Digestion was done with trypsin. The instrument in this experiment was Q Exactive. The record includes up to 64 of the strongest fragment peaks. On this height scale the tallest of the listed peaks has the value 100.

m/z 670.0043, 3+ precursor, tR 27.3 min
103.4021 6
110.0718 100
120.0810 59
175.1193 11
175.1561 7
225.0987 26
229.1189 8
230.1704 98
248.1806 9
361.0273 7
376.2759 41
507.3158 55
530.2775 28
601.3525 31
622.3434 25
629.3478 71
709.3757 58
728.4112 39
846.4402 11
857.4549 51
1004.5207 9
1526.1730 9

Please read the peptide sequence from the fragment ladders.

In neutral form, the 3+ precursor at m/z 670.0043 has a mass of 2006.991 Da.

Reading from the C-terminal end, the y series starts at water plus a proton (19.018):
y1 376.2759: +357.2581 = K(+229.16)
y2 507.3158: +131.0399 = M
y3 622.3434: +115.0276 = D
y4 709.3757: +87.0323 = S
y5 846.4402: +137.0645 = H
Gap between the last y ion and the whole peptide (MH+): 1161.56 = a stretch that the mass alone does not identify

b ladder, read from the N-terminal end, beginning with a proton (1.007):
b 530.2775: +529.2702 = maybe H + Y, or N + W, after taking off the terminal +229.16; order not shown
b 629.3478: +99.0703 = V
b 728.4112: +99.0634 = V
b 857.4549: +129.0437 = E
b 1004.5207: +147.0658 = F

From b 1004.5207, y 846.4402 and the neutral mass: 158.04 = a stretch that the mass alone does not identify

Combined: <529.2702>VVEF<158.04>HSDMK(tmt). These steps give only the mass of each gap.

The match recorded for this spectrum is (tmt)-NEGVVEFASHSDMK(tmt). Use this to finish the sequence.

Gap 529.2702 -> (tmt)-NEG (529.270)
Gap 158.04 -> AS (158.069)
Its calculated mass is 2007.014 Da, and the precursor gives 2006.991.

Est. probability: 90%
Fragment assignments:
y1+	376.2759
y2+	507.3158
y3+	622.3434
y4+	709.3757
y5+	846.4402
b3+	530.2775
b4+	629.3478
b5+	728.4112
b6+	857.4549
b7+	1004.5207
a4+	601.3525
SH internal	225.0987
VE internal	229.1189
H immonium	110.0718
F immonium	120.0810
intact tag	230.1704